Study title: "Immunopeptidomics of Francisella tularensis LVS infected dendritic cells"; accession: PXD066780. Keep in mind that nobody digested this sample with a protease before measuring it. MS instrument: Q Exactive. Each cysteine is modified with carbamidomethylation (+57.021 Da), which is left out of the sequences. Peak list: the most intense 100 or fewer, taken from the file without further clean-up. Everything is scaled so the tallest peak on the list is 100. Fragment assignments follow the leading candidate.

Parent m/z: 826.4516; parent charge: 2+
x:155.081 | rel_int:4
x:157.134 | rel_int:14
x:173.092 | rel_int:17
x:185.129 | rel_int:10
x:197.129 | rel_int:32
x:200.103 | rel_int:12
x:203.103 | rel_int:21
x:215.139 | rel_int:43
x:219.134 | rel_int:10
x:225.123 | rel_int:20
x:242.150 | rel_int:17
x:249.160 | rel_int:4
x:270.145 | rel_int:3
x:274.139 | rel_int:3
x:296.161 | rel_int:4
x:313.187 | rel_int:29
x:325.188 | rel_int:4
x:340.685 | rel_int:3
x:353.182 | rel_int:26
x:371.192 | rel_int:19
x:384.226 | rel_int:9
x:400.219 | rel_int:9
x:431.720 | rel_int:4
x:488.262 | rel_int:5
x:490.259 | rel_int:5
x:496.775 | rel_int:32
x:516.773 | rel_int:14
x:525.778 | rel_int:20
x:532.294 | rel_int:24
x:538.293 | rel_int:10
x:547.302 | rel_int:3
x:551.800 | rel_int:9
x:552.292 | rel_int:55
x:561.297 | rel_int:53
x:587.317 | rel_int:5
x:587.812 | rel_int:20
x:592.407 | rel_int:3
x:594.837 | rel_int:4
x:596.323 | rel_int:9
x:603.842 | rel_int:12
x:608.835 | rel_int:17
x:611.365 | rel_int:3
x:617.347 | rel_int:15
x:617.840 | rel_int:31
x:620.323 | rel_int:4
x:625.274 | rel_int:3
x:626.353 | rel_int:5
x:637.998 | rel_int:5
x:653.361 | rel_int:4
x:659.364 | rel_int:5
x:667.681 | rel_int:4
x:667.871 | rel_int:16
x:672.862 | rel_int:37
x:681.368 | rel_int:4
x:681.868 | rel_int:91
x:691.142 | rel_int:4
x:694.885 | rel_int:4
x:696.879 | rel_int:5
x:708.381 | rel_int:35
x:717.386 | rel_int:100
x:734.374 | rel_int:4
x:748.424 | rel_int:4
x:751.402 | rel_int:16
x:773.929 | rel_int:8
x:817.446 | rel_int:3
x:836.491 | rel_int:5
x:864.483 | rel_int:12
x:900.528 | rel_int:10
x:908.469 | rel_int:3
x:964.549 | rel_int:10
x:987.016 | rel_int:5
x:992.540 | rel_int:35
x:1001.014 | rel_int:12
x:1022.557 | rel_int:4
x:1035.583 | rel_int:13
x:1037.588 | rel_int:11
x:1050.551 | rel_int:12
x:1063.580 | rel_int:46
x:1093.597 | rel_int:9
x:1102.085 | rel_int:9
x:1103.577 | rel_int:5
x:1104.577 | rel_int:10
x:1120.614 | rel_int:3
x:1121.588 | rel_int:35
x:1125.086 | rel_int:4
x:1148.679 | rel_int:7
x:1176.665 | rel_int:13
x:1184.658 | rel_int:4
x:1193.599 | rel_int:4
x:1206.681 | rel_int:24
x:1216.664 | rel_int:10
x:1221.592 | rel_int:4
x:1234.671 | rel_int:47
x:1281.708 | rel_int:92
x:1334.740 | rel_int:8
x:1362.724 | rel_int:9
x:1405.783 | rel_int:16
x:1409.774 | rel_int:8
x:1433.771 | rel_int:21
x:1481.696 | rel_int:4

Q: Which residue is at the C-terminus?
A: That is serine (S).

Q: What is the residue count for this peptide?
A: The peptide is 15 residues long.

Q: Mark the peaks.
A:
- y2 +IS, 219.134
- y9, 900.528
- y10 +H, 1037.588
- y11 +F, 1184.658
- y12 +P, 1281.708
- y13 +Q, 1409.774
- b3 +EIQ, 371.192
- b7, 908.469
- b8²⁺ +A, 490.259
- b9 +A, 1050.551
- b9²⁺, 525.778
- b10 +A, 1121.588
- b10²⁺, 561.297
- b11 +I, 1234.671
- b11²⁺, 617.840
- b12 +Q, 1362.724
- b12²⁺, 681.868
- b13 +A, 1433.771
- b13²⁺, 717.386
- b14²⁺ +I, 773.929
- y4-H2O, 400.219
- y13-NH3²⁺, 696.879
- b2-H2O, 225.123
- b3-H2O, 353.182
- b9-H2O²⁺, 516.773
- b10-H2O, 1103.577
- b10-H2O²⁺, 552.292
- b11-H2O, 1216.664
- b11-H2O²⁺, 608.835
- b12-H2O²⁺, 672.862
- b13-H2O²⁺, 708.381
- a2, 215.139
- a9, 1022.557
- a10, 1093.597
- a11, 1206.681
- a12, 1334.740
- prec-H2O²⁺, 817.446
- internal AI-CO, 157.134
- internal AI, 185.129
- internal QA, 200.103
- internal IQ, 242.150
- internal AIQ, 313.187
- internal AAIQ, 384.226
- internal PFHR, 538.293

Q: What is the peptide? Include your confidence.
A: EIQPFHRAAAIQAIS
Probability correct: 0.99
Other candidates: none

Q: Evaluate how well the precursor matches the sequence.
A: Calculated m/z 826.4494 implies an error of +2.7 ppm.

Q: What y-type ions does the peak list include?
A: y2, y9, y10, y11, y12 and y13.

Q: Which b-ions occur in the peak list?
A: b3, b7, b8, b9, b10, b11, b12, b13 and b14.